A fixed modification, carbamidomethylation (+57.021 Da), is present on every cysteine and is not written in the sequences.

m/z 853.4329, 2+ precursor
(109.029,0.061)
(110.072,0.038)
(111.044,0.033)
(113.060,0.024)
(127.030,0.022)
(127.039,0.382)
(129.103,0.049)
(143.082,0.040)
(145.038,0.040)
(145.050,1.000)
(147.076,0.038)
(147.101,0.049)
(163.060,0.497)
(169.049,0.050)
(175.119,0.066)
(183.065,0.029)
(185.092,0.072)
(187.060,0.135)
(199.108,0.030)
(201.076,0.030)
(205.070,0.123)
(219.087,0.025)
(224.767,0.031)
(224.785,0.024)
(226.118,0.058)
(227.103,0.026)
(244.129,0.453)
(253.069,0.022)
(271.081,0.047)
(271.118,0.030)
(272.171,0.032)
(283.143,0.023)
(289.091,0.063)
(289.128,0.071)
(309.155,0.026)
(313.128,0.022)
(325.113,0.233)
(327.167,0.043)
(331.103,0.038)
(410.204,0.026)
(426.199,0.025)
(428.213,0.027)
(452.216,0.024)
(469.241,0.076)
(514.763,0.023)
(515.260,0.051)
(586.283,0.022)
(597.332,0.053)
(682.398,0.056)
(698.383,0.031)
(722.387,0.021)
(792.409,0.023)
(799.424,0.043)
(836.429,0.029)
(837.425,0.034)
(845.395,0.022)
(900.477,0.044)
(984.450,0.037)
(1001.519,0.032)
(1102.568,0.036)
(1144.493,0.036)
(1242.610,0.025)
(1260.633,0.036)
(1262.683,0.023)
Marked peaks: 143.082 -> b2, 147.076 -> y1, 226.118 -> b3-H2O, 227.103 -> y2-NH3, 244.129 -> b3, 327.167 -> b4-H2O, 428.213 -> b5-H2O, 452.216 -> y4-NH3, 469.241 -> y4, 586.283 -> b7-H2O, 597.332 -> y5, 698.383 -> y6, 799.424 -> y7, 900.477 -> y8, 1001.519 -> y9, 1102.568 -> y10, 1242.610 -> y12-H2O, 1260.633 -> y12
Sequence: AATTTGTTTTTTKPQPQ
How sure: 99%
Not ruled out: none
Modified residues: none
Chemical formula: C70H120N20O29
Calculated monoisotopic mass: 1704.8530 Da
Precursor error: -1.0 ppm
Share of listed intensity explained: 22%
Backbone bonds with an ion: 11 of 16
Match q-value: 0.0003
Organism: Chlamydomonas reinhardtii
Residues the ladder does not order: G6-T7, P14-P16

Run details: The sample was prepared from Chlamydomonas reinhardtii. Sample details: strain: 21gr (CC-1690, mt+); genotype: wild type; material: cilia. The digesting enzyme was trypsin. Fragmentation by HCD; spectra measured on Q Exactive HF.